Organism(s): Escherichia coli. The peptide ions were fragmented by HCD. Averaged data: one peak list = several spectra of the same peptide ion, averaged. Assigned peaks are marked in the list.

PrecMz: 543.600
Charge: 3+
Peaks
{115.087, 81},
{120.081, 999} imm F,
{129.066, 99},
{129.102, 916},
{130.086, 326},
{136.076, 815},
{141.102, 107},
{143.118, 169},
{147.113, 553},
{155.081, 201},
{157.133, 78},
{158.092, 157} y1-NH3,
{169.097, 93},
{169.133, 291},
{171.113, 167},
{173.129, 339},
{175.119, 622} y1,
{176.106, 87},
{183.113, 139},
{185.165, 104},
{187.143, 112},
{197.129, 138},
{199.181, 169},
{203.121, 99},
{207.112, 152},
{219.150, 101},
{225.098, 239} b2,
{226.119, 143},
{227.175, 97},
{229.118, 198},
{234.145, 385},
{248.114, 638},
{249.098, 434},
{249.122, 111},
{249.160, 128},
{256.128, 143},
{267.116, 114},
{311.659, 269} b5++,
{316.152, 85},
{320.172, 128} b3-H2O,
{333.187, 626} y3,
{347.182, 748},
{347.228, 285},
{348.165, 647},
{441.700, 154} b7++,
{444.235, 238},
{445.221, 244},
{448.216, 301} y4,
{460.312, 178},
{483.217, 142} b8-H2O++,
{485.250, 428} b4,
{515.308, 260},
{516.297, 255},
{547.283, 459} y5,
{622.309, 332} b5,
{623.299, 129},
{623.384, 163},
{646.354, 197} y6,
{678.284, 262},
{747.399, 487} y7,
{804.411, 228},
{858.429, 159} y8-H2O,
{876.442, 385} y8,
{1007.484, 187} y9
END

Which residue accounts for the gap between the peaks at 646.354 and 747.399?
Taking the difference yields 101.045, in agreement with threonine (T), residue mass 101.048.

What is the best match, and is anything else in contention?
* HSLFHMETVVDASR [firm]

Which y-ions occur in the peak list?
y1, y3, y4, y5, y6, y7, y8 and y9.

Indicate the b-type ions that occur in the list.
b2, b4, b5 and b7.

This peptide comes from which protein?
mRNA endoribonuclease toxin LS (rnlA, P52129), residues 319 to 332.